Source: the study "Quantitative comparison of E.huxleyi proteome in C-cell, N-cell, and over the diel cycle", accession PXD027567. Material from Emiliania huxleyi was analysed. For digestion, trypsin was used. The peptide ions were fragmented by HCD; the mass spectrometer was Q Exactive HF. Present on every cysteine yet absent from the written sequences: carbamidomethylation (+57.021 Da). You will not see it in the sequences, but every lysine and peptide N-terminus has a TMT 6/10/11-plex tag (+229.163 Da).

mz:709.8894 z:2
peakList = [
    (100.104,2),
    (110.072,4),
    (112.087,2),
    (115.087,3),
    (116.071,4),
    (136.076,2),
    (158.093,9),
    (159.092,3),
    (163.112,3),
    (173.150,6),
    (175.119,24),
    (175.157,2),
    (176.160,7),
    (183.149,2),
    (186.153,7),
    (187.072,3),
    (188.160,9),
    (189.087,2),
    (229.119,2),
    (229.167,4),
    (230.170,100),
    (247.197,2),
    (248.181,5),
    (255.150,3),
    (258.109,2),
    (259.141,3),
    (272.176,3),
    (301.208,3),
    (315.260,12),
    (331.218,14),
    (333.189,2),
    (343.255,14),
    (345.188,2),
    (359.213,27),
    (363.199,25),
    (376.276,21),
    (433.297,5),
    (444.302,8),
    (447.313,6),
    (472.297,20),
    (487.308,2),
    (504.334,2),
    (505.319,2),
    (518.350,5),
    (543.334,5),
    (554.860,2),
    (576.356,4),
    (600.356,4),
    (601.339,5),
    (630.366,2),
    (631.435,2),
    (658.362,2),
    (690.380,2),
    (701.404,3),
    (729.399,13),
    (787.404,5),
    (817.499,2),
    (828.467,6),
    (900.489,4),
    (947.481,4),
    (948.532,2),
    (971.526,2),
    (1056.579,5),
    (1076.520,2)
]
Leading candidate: LEAGEVIDSTR (0.99)
Matched intensity: 57% | Precursor neutral mass: 1417.764 Da | Stretches of unproven order: I7-D8, S9-T10
Peak identities: 112.087 (imm. R-NH3); 158.093 (y(1)-NH3); 175.119 (y(1)); 230.170 (tag ion); 258.109 (internal EAG); 259.141 (y(2)-NH3); 315.260 (a(1)); 343.255 (b(1)); 345.188 (y(3)-H2O); 363.199 (y(3)); 444.302 (a(2)); 472.297 (b(2)); 543.334 (b(3)); 600.356 (b(4)); 690.380 (y(6)); 701.404 (a(5)); 729.399 (b(5)); 828.467 (b(6)); 947.481 (y(9)); 1056.579 (b(8)); 1076.520 (y(10))
Apparently also in the isolation window: ELEGEIAAK, charge 2, m/z 709.42; its peaks: 376.276 (y(1)); 447.313 (y(2)); 518.350 (y(3)); 601.339 (b(3)); 631.435 (y(4)); 658.362 (b(4)); 787.404 (b(5)); 817.499 (y(6)); 900.489 (b(6)); 971.526 (b(7))